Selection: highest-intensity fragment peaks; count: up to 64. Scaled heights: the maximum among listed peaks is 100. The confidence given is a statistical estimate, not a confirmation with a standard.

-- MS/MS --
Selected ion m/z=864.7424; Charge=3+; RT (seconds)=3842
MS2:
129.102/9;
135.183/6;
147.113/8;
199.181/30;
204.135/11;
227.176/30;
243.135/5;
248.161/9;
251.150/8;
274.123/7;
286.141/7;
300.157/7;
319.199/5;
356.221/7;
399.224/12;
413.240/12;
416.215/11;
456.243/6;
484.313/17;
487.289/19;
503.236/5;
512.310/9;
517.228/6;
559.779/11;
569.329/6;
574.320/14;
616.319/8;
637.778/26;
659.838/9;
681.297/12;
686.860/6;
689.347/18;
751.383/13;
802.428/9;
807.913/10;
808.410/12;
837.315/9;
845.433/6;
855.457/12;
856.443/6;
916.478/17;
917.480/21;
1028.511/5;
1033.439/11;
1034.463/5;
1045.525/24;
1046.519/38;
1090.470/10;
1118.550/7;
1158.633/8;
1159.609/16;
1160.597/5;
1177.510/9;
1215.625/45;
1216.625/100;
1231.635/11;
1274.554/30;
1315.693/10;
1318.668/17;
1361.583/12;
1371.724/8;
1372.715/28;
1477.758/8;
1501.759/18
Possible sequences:
* KKC[Carbamidomethyl]EWLC[Carbamidomethyl]LLSPSGPVC[Carbamidomethyl]TC[Carbamidomethyl]PN[Deamidated]GK [fairly confident, 95%]
Chemical formula: C110H178N30O34S4
Calculated mass: 2591.2005 Da
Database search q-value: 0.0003
Peak assignments: y12 (1274.554) | y12^2 (637.778) | b10 (1318.668) | y13 (1361.583) | b3-H2O (399.224) | y13^2 (681.297) | b8^2 (559.779) | y4 (416.215) | y2 (204.135) | y9 (1033.439) | b9 (1231.635) | y10 (1090.470) | b2^2 (129.102) | y11 (1177.510) | y7 (837.315) | b10^2 (659.838) | y1 (147.113) | b9^2 (616.319) | b8 (1118.550) | b6 (845.433) | y9^2 (517.228) | b7^2 (503.236)

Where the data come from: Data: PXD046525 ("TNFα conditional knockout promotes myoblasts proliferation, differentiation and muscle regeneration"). The sample originates from Mus musculus. The study asks how loss of TNFα in muscle affects myoblast differentiation and which proteins in the TNFα pathway change. Primary myoblasts from floxed control and TNFα conditional knockout mice were differentiated for 2 days, and their nuclear and cytoplasmic proteins were profiled separately. The sample was digested using trypsin. Note that the data were acquired on Orbitrap Exploris 480 with HCD fragmentation.